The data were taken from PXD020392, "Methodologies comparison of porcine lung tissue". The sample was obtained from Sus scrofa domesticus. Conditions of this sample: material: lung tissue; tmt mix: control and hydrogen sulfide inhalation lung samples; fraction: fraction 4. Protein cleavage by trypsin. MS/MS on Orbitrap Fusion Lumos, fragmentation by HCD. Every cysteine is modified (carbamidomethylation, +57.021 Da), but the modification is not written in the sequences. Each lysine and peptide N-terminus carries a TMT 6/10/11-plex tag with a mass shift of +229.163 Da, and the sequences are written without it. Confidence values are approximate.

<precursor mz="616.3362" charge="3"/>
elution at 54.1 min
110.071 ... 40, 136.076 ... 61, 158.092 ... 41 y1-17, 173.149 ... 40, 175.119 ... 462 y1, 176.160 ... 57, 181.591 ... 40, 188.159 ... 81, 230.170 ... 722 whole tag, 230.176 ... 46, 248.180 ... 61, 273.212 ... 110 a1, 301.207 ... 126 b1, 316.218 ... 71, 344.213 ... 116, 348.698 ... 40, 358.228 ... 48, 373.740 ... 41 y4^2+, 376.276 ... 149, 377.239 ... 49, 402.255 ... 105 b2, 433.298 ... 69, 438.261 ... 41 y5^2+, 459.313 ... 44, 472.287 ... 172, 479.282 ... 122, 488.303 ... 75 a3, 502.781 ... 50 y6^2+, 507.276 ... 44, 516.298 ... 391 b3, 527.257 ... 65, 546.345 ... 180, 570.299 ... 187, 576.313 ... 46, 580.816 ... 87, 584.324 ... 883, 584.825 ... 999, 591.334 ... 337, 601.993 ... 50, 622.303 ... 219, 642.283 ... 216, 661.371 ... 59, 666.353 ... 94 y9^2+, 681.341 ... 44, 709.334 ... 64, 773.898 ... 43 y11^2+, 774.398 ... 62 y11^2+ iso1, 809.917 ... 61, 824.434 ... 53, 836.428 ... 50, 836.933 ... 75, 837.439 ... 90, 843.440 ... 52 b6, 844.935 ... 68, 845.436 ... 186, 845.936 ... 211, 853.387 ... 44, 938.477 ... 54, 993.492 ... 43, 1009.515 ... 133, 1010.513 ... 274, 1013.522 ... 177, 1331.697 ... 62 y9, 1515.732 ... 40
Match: ATNPTEEEKVDR 99%
PTMs: only the fixed ones; Calculated mass: 1845.9838 Da; Error: +1.6 ppm; Cleavages seen: 7 of 11; Observed mass: 1845.987 Da